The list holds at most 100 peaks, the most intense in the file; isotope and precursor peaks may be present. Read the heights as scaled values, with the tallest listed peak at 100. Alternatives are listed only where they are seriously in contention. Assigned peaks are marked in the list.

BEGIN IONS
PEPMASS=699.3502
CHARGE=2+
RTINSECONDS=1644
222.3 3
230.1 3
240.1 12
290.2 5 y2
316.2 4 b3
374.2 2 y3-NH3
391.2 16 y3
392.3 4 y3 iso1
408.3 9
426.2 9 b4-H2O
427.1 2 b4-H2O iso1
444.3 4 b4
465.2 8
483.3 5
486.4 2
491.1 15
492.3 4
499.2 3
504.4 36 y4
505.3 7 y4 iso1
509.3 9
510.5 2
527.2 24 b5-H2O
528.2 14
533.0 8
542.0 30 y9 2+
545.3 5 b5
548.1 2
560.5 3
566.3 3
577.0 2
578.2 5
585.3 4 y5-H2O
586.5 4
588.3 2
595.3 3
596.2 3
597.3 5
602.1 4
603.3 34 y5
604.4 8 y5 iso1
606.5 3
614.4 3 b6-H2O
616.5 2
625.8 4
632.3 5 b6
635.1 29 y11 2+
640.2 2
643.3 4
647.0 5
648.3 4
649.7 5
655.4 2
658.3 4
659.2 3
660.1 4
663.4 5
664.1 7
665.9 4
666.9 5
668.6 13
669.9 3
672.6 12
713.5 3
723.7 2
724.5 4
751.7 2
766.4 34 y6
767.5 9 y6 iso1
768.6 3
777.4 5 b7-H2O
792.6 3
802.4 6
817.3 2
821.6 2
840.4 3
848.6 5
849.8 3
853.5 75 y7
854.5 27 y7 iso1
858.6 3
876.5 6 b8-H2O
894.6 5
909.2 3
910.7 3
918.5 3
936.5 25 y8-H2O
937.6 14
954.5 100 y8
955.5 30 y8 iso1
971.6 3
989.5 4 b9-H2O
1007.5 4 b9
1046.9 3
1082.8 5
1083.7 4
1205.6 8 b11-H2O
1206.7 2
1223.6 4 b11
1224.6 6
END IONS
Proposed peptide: EGEKTSYVLTDR (prob. 0.99)
PTMs: none | Elemental formula: C59H96N16O23 | Monoisotopic mass: 1396.6834 Da | Precursor mass error: +1.7 ppm | Matched intensity: 64% | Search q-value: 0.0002 | Order not shown by the fragments: G2-E3

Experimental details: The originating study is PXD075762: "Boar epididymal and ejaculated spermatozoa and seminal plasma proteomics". Sample origin: Sus scrofa domesticus. Recorded for this sample: strain: Pietrain; material: ejaculated spermatozoa; health: mature fertile; fraction: gel band 3; extract: SDS extraction, SDS-PAGE in-gel tryptic digest. The proteins were cleaved with trypsin. Acquired on LTQ Orbitrap Velos with CID. Expect fragment mass errors of up to 0.5 m/z.